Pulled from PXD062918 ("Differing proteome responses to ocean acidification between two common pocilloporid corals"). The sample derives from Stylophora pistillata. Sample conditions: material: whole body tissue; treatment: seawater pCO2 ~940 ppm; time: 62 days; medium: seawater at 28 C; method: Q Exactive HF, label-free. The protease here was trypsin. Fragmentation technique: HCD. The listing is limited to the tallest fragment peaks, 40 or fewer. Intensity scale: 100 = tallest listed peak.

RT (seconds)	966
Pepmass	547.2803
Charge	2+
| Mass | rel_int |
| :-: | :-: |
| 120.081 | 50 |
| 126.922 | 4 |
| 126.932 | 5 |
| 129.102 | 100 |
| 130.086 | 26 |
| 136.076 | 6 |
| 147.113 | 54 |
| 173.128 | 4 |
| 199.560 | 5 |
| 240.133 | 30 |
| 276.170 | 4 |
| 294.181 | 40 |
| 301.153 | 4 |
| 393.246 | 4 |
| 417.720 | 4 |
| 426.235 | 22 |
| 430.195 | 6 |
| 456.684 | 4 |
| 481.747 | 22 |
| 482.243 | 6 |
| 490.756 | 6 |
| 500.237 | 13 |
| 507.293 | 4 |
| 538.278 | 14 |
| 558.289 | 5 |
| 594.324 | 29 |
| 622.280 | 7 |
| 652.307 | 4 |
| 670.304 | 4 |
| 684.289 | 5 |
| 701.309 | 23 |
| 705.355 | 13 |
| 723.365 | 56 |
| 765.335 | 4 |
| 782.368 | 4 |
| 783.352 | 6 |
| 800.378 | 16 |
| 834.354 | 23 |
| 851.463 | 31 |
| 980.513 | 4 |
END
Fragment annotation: 147.113 y1 +K | 294.181 y2 +F | 393.246 y3 +V | 507.293 y4 +N | 594.324 y5 +S | 723.365 y6 +E | 851.463 y7 +K | 426.235 y7++ | 980.513 y8 +E | 490.756 y8++ | 500.237 b4 | 701.309 b6 +SN | 800.378 b7 +V | 129.102 y1-H2O | 130.086 y1-NH3 | 276.170 y2-H2O | 705.355 y6-H2O | 417.720 y7-NH3++ | 481.747 y8-H2O++ | 482.243 y8-NH3++ | 684.289 b6-NH3 | 782.368 b7-H2O | 783.352 b7-NH3 | 538.278 prec-H2O++ | 301.153 internal-SNV | 430.195 internal-ESNV | 120.081 imm F
Sequence: (ac)-AEKESNVFK (high)
Theoretical neutral mass: 1092.5451 Da
Mass error: +0.8 ppm
Intensity explained: 84%
Protein: 14-3-3 protein-like (BMH1, A0A2B4S4B1)
Residues: 2-10